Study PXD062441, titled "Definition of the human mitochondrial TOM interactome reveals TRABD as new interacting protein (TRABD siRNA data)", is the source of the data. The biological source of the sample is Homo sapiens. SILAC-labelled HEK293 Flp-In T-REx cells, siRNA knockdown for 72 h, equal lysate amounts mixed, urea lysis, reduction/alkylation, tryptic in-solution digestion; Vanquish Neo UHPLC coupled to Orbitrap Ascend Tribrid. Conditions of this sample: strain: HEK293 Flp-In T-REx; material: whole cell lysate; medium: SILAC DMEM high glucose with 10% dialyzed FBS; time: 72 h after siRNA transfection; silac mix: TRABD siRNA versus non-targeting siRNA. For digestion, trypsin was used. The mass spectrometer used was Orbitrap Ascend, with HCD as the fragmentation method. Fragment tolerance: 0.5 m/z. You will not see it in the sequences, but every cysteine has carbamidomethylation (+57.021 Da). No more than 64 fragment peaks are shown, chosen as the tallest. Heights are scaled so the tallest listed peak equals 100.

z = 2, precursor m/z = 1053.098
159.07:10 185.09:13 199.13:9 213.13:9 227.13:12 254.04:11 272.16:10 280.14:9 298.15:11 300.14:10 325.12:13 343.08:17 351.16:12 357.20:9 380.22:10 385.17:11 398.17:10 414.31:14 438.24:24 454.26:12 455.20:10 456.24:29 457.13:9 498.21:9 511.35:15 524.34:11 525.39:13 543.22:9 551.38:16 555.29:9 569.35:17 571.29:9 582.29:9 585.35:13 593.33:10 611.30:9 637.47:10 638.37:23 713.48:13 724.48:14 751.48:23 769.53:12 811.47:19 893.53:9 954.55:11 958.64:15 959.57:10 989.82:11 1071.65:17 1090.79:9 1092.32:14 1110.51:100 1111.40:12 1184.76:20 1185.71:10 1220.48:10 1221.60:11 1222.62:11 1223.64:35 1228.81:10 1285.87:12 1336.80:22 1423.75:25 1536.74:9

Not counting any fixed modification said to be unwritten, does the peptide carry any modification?
Yes, list a heavy SILAC label on K20.

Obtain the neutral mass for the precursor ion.
Multiplying (m/z − 1.00728) by 2 gives a neutral mass of 2104.181 Da.

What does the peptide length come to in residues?
Peptide length = 20 residues.

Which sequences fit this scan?
LSALALLSLLPSDNSVIQDK[Label:13C(6)15N(2)] - 0.99

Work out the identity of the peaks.
m/z 1110.51: y10
m/z 1223.64: y11
m/z 456.24: b5
m/z 1423.75: y13
m/z 438.24: b5-H2O
m/z 751.48: b8-H2O
m/z 1336.80: y12
m/z 811.47: y7
m/z 569.35: b6
m/z 551.38: b6-H2O
m/z 511.35: y4
m/z 1111.40: y10 isotope
m/z 769.53: b8
m/z 385.17: b4
m/z 380.22: y3-H2O
m/z 593.33: y5-NH3
m/z 272.16: b3
m/z 398.17: y3
m/z 357.20: a4
m/z 1536.74: y14
m/z 457.13: b5 isotope

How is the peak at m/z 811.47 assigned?
m/z 811.47, ion y7, the last 7 residues (NSVIQDK), charge 1+.